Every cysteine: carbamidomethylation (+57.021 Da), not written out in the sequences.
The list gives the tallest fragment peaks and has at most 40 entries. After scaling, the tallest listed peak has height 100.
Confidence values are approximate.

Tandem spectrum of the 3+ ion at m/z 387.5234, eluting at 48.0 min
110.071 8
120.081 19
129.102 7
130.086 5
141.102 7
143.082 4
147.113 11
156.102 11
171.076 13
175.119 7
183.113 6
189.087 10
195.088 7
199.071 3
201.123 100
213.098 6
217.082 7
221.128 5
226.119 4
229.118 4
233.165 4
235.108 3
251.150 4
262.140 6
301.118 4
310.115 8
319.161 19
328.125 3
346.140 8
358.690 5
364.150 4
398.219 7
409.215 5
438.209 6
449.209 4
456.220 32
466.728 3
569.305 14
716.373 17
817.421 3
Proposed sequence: DIN[Deamidated]TFIHGN[Deamidated]K (confidence 0.99)
Modifications: deamidation on N3 and deamidation on N9 | Elemental formula: C51H77N13O18 | Monoisotopic mass: 1159.5510 Da | Explained intensity: 80% | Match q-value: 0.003 | Taxon: Homo sapiens | Observed mass: 1159.548 Da
Interpreted peaks:
201.123,a2
456.220,y4
120.081,imm(F)
319.161,y3
716.373,y6
569.305,y5
147.113,y1
189.087,internal N[Deamidated]T-28
110.071,imm(H)
346.140,internal N[Deamidated]TF-18
310.115,internal HGN[Deamidated]
129.102,y1-18
398.219,internal FIH
217.082,internal N[Deamidated]T
195.088,internal HG
438.209,y4-18
262.140,y2
358.690,y6(2+)
130.086,y1-17
409.215,y7(2+)
251.150,internal IH
364.150,internal N[Deamidated]TF
229.118,b2
466.728,y8(2+)
817.421,y7
199.071,internal N[Deamidated]T-18

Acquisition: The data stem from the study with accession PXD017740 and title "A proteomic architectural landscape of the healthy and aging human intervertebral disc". Sample origin: Homo sapiens. Sample details: material: intervertebral disc; extract: 4M guanidine hydrochloride extract, tryptic peptides; fraction: high pH reversed-phase fraction 2. Protein digestion was performed with trypsin. The fragmentation method was HCD, and the measurements were made on Orbitrap Fusion Lumos.